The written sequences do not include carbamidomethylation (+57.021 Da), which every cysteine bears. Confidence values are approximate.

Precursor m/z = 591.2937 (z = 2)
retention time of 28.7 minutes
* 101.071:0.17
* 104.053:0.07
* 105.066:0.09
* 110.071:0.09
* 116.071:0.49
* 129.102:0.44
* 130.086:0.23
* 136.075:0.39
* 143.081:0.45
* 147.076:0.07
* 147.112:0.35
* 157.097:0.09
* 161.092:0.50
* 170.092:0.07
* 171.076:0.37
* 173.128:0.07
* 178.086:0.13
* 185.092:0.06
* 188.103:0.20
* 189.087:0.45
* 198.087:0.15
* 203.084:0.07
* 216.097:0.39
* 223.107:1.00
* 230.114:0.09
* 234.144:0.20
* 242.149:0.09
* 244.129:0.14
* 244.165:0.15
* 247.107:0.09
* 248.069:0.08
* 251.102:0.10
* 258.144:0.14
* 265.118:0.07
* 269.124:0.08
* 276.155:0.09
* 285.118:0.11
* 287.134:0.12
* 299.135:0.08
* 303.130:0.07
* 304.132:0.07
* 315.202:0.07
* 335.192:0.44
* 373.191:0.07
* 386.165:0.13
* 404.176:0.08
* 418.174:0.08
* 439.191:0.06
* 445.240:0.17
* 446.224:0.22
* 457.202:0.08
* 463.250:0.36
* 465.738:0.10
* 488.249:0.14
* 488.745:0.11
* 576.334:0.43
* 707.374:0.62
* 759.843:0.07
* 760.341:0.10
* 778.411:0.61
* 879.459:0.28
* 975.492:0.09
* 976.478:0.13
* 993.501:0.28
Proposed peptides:
- STNTAMIQTSK (confident)
Elemental formula: C47H84N14O19S; Calculated monoisotopic mass: 1180.5758 Da; Precursor error: -2.5 ppm; Intensity explained: 66%; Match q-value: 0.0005; Source protein: Keratin, type I cytoskeletal 13 (KRT13, P13646); Organism: Homo sapiens; Neutral mass: 1180.573 Da; Stretches of unproven order: S1-T2
Fragment matches:
* 101.07 = immonium Q
* 104.05 = immonium M
* 129.10 = y1-H2O
* 130.09 = y1-NH3
* 147.11 = y1
* 161.09 = a2
* 171.08 = b2-H2O
* 188.10 = int(TN-CO)
* 189.09 = b2
* 198.09 = int(TN-H2O)
* 203.08 = int(AM)
* 216.10 = int(TN)
* 230.11 = int(QT)
* 234.14 = y2
* 242.15 = int(IQ)
* 269.12 = int(NTA-H2O)
* 285.12 = b3-H2O
* 287.13 = int(NTA)
* 303.13 = b3
* 304.13 = int(TAM)
* 335.19 = y3
* 373.19 = int(MIQ)
* 386.17 = b4-H2O
* 404.18 = b4
* 418.17 = int(NTAM)
* 445.24 = y4-H2O
* 446.22 = y4-NH3
* 457.20 = b5-H2O
* 463.25 = y4
* 488.25 = y9-H2O++
* 488.75 = y9-NH3++
* 576.33 = y5
* 707.37 = y6
* 778.41 = y7
* 879.46 = y8
* 975.49 = y9-H2O
* 976.48 = y9-NH3
* 993.50 = y9

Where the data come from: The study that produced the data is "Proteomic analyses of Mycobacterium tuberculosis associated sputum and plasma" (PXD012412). Species in the dataset: Mycobacterium tuberculosis and Homo sapiens. Recorded for this sample: extract: FASP tryptic digest. The protein sample was treated with trypsin for digestion. Instrument used: Q Exactive. Fragmentation used: HCD.